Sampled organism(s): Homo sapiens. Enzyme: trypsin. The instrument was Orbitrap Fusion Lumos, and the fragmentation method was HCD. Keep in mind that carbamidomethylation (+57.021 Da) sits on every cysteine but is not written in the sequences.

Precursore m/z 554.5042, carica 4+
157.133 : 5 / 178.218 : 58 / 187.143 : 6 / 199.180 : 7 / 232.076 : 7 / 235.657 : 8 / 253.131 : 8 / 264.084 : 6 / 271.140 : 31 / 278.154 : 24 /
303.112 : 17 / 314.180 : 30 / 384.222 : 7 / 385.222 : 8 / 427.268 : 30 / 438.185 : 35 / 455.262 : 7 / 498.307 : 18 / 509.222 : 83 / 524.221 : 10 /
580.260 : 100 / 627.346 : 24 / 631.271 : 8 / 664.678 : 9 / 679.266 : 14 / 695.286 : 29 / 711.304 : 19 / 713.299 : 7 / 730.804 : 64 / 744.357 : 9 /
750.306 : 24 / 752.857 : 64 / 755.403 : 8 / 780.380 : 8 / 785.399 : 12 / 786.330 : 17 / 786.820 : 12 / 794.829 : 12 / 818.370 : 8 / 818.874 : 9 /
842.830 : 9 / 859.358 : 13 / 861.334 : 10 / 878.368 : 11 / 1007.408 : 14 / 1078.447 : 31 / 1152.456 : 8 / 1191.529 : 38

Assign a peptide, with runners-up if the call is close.
AK(gg)LAEQAERYDDMAACMK [99%]

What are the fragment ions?
y2	278.154
y3	438.185
y4	509.222
y5	580.260
y6	711.304
y11^2+	695.286
y12^2+	730.804
y13^2+	794.829
y14^2+	859.358
b2	314.180
b3	427.268
b4	498.307
b5	627.346
b6	755.403
b12^2+	752.857
b13^2+	818.370
y13-NH3^2+	786.330
internal-AC	232.076
internal-AAC	303.112
b13^2+ isotope	818.874

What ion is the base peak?
m/z 580.260 is y5: the last 5 residues (AACMK), charge 1+.

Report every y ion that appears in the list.
y2, y3, y4, y5, y6, y11, y12, y13 and y14.